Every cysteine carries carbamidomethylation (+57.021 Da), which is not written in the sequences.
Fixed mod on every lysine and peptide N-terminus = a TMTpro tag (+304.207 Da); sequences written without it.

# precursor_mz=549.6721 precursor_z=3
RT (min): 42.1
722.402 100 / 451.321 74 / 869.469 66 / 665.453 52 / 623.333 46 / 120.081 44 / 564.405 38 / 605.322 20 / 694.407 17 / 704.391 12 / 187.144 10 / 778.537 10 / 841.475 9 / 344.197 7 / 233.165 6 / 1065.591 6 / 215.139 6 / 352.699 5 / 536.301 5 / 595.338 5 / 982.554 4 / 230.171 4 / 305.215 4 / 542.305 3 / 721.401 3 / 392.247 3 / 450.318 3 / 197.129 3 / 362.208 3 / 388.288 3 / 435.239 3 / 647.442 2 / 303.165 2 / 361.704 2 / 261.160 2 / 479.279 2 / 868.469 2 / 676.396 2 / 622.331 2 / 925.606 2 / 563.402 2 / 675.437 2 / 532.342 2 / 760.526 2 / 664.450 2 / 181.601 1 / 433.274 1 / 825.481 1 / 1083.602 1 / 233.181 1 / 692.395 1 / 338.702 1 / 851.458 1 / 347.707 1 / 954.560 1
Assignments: 120.08 [imm(F)], 187.14 [IT-CO internal], 197.13 [IT-H2O internal], 215.14 [IT internal], 233.17 [FI-CO internal], 261.16 [FI internal], 305.22 [intact tag], 344.20 [FIT-H2O internal], 362.21 [FIT internal], 392.25 [b1], 451.32 [y1], 479.28 [b2], 536.30 [b3], 564.41 [y2], 595.34 [a4], 605.32 [b4-H2O], 623.33 [b4], 647.44 [y3-H2O], 665.45 [y3], 694.41 [a5], 704.39 [b5-H2O], 722.40 [b5], 760.53 [y4-H2O], 778.54 [y4], 841.48 [a6], 851.46 [b6-H2O], 869.47 [b6], 925.61 [y5], 954.56 [a7], 982.55 [b7], 1065.59 [b8-H2O], 1083.60 [b8]
Ranked matches:
- SSGSVFITLK: 99%
Chemical formula: C63[13C]14H129N13[15N]4O21
Calculated monoisotopic mass: 1645.9900 Da
Mass error: +2.7 ppm
Intensity explained: 92%
Bonds covered: 9 of 9
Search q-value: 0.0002
Source protein: Signal recognition particle 14 kDa protein (Srp14, P16254)
Residues the ladder does not order: none

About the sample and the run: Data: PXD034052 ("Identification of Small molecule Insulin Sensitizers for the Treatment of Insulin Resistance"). The sample was prepared from Mus musculus. Recorded for this sample: multiplex: pooled TMTpro-16plex channels of mixed experimental conditions. Digestion: trypsin. MS2 spectra: HCD, acquired on Orbitrap Eclipse.